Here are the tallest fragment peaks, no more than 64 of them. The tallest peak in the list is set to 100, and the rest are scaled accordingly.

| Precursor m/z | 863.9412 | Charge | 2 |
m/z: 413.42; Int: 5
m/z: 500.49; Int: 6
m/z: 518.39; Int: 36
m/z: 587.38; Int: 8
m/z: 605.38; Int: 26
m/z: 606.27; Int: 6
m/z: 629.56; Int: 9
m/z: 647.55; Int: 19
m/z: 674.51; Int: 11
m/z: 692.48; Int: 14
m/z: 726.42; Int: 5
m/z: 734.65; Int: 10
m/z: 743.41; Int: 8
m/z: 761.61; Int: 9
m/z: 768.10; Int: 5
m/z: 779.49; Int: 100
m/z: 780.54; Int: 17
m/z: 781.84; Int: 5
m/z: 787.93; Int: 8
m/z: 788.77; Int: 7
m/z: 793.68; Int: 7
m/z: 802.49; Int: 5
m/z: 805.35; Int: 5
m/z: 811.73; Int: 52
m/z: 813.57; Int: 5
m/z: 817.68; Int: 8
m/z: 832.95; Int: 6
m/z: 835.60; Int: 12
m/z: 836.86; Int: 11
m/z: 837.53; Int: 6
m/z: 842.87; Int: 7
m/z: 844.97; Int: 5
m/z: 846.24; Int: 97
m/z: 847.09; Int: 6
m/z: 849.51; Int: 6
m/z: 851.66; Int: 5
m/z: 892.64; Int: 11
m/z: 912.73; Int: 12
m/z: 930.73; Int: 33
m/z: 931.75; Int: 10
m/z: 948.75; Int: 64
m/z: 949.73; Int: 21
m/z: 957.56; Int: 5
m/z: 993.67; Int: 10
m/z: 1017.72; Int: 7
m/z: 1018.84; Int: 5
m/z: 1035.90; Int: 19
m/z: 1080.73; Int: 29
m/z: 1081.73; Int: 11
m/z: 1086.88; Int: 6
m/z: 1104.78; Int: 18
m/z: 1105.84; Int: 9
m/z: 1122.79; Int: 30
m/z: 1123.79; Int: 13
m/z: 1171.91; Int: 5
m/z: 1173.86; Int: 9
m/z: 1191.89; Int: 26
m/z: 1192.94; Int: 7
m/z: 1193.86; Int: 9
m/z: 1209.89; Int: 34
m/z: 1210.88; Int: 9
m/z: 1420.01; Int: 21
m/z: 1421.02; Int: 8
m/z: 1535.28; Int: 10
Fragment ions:
  500.49 y(5)-H2O
  518.39 y(5)
  587.38 y(6)-H2O
  605.38 y(6)
  606.27 y(6) isotope
  629.56 b(6)-H2O
  647.55 b(6)
  674.51 y(7)-H2O
  692.48 y(7)
  734.65 b(7)
  779.49 y(8)
  780.54 y(8) isotope
  817.68 b(8)-H2O
  835.60 b(8)
  892.64 y(9)
  930.73 b(9)-H2O
  931.75 b(9)-H2O isotope
  948.75 b(9)
  949.73 b(9) isotope
  993.67 y(10)
  1017.72 b(10)-H2O
  1018.84 b(10)-H2O isotope
  1080.73 y(11)
  1081.73 y(11) isotope
  1104.78 b(11)-H2O
  1105.84 b(11)-H2O isotope
  1122.79 b(11)
  1123.79 b(11) isotope
  1191.89 b(12)-H2O
  1192.94 b(12)-H2O isotope
  1193.86 y(12)
  1209.89 b(12)
  1210.88 b(12) isotope
  1420.01 b(14)
  1421.02 b(14) isotope
Best candidate: LLGSYLSTLSSSPIDSS [99%]
Mods: none; Precursor error: +0.3 ppm; Intensity explained: 66%; Backbone bonds with an ion: 9 of 16; Source protein: Band 7 domain-containing protein (SELMODRAFT_76972, D8QSS4); Precursor neutral mass: 1725.868 Da; Order not fixed by the main ion series: L1-Y5, P13-I14, D15-S17

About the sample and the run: Sample from Selaginella moellendorffii. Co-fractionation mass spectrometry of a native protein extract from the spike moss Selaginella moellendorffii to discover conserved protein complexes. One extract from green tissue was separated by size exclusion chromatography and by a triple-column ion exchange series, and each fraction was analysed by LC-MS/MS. Sample conditions: run type: fraction series; material: green tissue; extract: native protein extract, size exclusion chromatography; fraction: SEC fraction 04. For digestion, trypsin was used. Spectrometer: Orbitrap Fusion Lumos. Low-resolution MS/MS; allow 0.5 m/z on fragment masses.